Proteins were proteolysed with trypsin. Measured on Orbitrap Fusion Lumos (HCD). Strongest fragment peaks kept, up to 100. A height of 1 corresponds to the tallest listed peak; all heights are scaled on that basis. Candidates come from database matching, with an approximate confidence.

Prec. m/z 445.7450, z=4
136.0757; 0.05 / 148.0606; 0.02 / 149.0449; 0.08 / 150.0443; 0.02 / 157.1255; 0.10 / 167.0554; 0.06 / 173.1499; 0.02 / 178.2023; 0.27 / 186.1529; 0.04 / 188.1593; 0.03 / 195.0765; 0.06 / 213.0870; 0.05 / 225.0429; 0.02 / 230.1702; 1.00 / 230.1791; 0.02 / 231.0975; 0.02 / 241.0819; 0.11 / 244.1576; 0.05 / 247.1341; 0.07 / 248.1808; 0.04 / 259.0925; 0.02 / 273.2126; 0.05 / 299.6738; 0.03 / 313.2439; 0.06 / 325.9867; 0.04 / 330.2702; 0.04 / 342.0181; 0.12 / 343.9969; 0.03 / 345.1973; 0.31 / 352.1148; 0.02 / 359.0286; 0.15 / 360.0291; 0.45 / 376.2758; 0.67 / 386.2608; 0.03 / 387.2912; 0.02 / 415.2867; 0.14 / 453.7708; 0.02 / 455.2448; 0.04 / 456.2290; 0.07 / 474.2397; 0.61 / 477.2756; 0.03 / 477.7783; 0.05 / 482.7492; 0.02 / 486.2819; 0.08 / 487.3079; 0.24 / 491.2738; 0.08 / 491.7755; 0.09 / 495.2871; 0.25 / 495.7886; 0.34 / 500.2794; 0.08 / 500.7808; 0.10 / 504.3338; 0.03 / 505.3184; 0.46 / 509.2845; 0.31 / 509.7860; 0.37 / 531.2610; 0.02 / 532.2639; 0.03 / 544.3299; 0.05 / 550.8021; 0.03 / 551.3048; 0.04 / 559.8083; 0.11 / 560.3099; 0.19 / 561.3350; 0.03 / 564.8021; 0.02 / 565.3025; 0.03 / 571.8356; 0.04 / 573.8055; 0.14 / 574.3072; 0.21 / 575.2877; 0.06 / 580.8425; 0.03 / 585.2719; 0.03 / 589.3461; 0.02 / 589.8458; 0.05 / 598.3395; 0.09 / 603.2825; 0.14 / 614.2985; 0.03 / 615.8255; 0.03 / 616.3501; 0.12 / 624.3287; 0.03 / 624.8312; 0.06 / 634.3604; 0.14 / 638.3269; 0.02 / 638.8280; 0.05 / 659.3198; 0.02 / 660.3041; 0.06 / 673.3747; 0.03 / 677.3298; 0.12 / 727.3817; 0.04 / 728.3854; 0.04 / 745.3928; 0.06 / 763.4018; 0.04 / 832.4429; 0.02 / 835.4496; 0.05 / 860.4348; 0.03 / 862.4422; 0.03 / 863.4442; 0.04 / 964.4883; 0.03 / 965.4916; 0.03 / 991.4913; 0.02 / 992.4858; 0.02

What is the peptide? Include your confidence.
(+229.16)-DEEGK(+229.16)EEEK(+229.16)
Conf.: secure
Competing matches: none

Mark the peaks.
230.1702  cleaved tag
376.2758  y1
474.2397  b2
505.3184  y2
509.7860  b5(2+) isotope
345.1973  b1
509.2845  b5(2+)
487.3079  y2-18
573.8055  b6(2+)
634.3604  y3
603.2825  b3
616.3501  y3-18
500.2794  b5-18(2+)
456.2290  b2-18
575.2877  a3
745.3928  y4-18
660.3041  b4
544.3299  EGK(+229.16) internal
244.1576  y2-18(2+)
763.4018  y4
585.2719  b3-18
673.3747  EEGK(+229.16) internal
589.3461  y6(2+)
564.8021  b6-18(2+)
638.3269  b7(2+)